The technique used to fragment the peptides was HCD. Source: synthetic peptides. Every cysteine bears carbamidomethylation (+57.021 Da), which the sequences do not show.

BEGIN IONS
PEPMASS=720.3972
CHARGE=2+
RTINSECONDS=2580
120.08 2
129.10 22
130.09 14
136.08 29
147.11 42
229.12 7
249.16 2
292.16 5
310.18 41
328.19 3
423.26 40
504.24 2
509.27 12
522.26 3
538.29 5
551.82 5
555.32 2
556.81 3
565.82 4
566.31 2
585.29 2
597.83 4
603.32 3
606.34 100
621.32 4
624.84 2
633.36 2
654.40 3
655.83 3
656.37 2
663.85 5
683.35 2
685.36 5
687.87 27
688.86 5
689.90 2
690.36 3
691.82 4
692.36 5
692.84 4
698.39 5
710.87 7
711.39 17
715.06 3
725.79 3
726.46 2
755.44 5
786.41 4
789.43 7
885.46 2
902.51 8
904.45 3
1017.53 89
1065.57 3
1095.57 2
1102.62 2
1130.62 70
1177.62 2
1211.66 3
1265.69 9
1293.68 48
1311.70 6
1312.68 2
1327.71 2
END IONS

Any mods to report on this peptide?
No, none.

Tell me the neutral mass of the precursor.
1438.780 Da, the result of (m/z minus 1.00728) times 2.

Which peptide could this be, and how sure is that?
IDVARVTFDLYK
Probability correct: 0.99

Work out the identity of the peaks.
120.08 [immonium F], 129.10 [y1-H2O], 130.09 [y1-NH3], 136.08 [immonium Y], 147.11 [y1], 229.12 [b2], 292.16 [y2-H2O], 310.18 [y2], 328.19 [b3], 423.26 [y3], 509.27 [b9++], 538.29 [y4], 555.32 [b5], 556.81 [y9++], 565.82 [b10++], 597.83 [y10-NH3++], 606.34 [y10++], 654.40 [b6], 663.85 [y11++], 685.36 [y5], 711.39 [parent-H2O++], 755.44 [b7], 786.41 [y6], 885.46 [y7], 902.51 [b8], 1017.53 [b9], 1095.57 [y9-NH3], 1102.62 [a10], 1130.62 [b10], 1211.66 [y10], 1265.69 [a11], 1293.68 [b11]

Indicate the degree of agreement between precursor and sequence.
The m/z should be 720.3983 in theory, so the error is -1.5 ppm.

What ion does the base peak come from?
m/z 606.34 represents y10++, namely the last 10 residues (VARVTFDLYK), charge 2+.

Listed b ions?
b2, b3, b5, b6, b7, b8, b9, b10 and b11.

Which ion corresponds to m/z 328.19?
m/z 328.19 = b3; the first 3 residues (IDV), charge 1+.